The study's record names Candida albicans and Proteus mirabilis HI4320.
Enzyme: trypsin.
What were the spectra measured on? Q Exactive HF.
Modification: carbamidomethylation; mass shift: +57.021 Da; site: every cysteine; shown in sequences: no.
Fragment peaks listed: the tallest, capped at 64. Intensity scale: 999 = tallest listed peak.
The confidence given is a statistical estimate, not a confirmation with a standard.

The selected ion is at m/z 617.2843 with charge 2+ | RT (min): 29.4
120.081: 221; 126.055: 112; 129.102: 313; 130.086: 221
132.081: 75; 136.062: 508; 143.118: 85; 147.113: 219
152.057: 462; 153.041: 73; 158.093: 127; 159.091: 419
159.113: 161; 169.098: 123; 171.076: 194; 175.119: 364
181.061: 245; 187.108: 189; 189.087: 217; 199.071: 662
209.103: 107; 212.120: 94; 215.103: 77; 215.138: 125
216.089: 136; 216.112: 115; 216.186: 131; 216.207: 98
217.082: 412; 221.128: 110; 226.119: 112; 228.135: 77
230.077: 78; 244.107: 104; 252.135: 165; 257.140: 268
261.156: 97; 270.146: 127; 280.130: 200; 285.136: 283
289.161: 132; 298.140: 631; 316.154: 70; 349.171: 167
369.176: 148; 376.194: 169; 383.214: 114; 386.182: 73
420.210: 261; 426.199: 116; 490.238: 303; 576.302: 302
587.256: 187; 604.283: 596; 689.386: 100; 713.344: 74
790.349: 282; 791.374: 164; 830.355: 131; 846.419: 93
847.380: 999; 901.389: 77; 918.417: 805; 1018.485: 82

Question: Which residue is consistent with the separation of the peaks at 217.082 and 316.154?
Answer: A residue mass of 99.068, that of valine (V), matches the observed gap of 99.072.

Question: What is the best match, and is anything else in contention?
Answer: {"ESVAGWNNSGGR": "secure"}

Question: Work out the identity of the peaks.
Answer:
y1-NH3	158.093
immonium W	159.091
internal SV-CO	159.113
internal SV-H2O	169.098
y1	175.119
internal SV	187.108
a2	189.087
b2-H2O	199.071
internal GW-CO	216.112
b2	217.082
internal VAG	228.135
internal GW	244.107
y3	289.161
b3-H2O	298.140
b3	316.154
b4-H2O	369.176
y4	376.194
b5-H2O	426.199
y5	490.238
y6-NH3	587.256
y6	604.283
y8-NH3	830.355
y8	847.380
y9-NH3	901.389
y9	918.417
Likely co-fragmented peptide: VDNDTLGVASDK, charge 2, m/z 617.30; its peaks: y1 147.113, b2 215.103, y3 349.171, y4 420.210, y6 576.302, y7 689.386